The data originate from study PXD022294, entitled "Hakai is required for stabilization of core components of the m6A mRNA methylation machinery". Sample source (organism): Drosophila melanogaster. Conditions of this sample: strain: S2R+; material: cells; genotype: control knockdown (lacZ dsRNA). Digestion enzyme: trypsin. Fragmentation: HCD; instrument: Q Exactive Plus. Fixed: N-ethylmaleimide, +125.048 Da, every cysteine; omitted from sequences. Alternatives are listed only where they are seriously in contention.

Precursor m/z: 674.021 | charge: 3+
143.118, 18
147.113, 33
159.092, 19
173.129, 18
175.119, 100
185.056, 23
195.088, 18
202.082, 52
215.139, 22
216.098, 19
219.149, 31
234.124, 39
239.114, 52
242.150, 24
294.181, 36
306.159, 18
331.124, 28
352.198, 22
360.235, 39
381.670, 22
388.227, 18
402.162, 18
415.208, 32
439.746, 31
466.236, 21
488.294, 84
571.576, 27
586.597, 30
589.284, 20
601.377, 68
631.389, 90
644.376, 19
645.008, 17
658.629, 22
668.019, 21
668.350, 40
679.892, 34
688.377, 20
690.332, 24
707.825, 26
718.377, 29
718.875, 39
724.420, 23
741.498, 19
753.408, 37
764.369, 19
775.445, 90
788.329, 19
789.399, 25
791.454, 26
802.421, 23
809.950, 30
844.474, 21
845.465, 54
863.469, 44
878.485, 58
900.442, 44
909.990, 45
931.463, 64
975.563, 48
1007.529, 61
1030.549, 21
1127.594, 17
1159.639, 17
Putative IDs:
1. SNEALKQEIESW(+3.99)IQGKR	highly likely, 90%
PTMs: oxidation to kynurenine on W12; Elemental formula: C86H142N26O30; Theoretical neutral mass: 2019.0385 Da; Matched intensity: 42%; Cleavages seen: 13 of 16; Measured neutral mass: 2019.041 Da; Residues the ladder does not order: K6-E8, G15-K16
Interpreted peaks: {"175.12": "y1", "360.24": "y3", "488.29": "y4", "601.38": "y5", "791.45": "y6", "878.49": "y7", "439.75": "y7²⁺", "1007.53": "y8", "753.41": "y12²⁺", "809.95": "y13²⁺", "845.47": "y14²⁺", "909.99": "y15²⁺", "645.01": "y16³⁺", "202.08": "b2", "331.12": "b3", "402.16": "b4", "900.44": "b8", "185.06": "b2-NH3", "668.02": "parent-H2O³⁺", "668.35": "parent-NH3³⁺", "242.15": "internal IQ", "159.09": "imm W"}